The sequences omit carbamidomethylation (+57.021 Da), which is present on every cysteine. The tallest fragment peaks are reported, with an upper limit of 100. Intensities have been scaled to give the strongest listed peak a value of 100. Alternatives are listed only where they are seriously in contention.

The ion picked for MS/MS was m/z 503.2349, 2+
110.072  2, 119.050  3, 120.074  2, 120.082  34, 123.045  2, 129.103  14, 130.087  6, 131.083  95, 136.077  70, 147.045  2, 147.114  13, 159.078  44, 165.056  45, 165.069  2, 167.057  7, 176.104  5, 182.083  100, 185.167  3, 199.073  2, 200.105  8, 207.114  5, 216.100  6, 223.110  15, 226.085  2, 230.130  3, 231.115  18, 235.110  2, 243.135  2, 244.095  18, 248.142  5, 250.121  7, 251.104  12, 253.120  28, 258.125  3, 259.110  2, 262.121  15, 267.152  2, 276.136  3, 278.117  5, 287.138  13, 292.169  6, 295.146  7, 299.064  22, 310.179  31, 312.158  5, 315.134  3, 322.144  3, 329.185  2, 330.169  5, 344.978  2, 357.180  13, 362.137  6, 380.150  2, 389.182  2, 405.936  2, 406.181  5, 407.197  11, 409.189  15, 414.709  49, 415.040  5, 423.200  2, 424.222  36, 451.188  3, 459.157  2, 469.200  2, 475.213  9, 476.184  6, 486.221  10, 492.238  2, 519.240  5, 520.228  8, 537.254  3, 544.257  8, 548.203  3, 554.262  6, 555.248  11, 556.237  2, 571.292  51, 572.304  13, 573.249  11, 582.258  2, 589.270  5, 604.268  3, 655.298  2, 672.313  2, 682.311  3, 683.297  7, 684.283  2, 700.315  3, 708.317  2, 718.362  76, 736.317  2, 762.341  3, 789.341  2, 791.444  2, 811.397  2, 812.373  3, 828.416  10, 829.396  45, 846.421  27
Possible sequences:
1) SAQFFNYK isolated at M+1 (confidence 90%)
Mods: none
Calculated monoisotopic mass: 1003.4763 Da
Explained intensity: 53%
Cleavages seen: 6 of 7
Observed mass: 1004.455 Da (M+1 peak)
Fragment assignments: 147.11 y1, 310.18 y2, 424.22 y3, 571.29 y4, 718.36 y5, 846.42 y6, 159.08 b2, 287.14 b3, 129.10 y1-H2O, 130.09 y1-NH3, 292.17 y2-H2O, 407.20 y3-NH3, 554.26 y4-NH3, 829.40 y6-NH3, 131.08 a2, 200.11 AQ internal, 248.14 QF-CO internal, 250.12 NY-CO internal, 262.12 FN internal, 267.15 FF-CO internal, 276.14 QF internal, 278.12 NY internal, 295.15 FF internal, 409.19 FFN internal, 537.25 QFFN internal, 120.08 F immonium, 136.08 Y immonium

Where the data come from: Source organism: Homo sapiens. Proteins were subjected to digestion with trypsin. The fragments were produced by HCD.